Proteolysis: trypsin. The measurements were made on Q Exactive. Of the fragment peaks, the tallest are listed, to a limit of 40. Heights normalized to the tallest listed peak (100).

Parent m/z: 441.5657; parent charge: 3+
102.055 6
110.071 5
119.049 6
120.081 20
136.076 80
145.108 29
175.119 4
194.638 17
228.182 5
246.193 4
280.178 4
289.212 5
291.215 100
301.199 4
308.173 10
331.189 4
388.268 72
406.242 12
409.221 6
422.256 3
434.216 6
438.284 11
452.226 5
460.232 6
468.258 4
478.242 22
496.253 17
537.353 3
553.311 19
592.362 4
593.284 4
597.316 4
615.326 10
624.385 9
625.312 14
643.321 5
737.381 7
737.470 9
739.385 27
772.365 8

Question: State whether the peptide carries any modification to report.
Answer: Yes, it is modified: an iTRAQ 4-plex tag on the N-terminus and an iTRAQ 4-plex tag on K8.

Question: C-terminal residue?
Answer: Lysine, symbol K.

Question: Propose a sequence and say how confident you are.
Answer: (itraq4)-YTSFEYPK(itraq4)
Confidence in the match: 0.99
Lower-ranked matches: none

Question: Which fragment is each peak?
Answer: {"y1+": 291.22, "Imm-Y": 136.08, "y2+": 388.27, "cleaved tag": 145.11, "b3-H2O+": 478.24, "Imm-F": 120.08, "y2++": 194.64, "b3+": 496.25, "b4-H2O+": 625.31, "b1+": 308.17, "a4+": 615.33, "b5+": 772.37, "Imm-E": 102.06, "b2+": 409.22, "b4+": 643.32, "a3+": 468.26, "a1+": 280.18}

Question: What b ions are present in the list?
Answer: b1, b2, b3, b4 and b5.

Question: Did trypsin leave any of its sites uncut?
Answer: Count: 0.

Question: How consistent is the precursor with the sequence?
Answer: The calculated value is m/z 441.5672, and the resulting error is -3.4 ppm.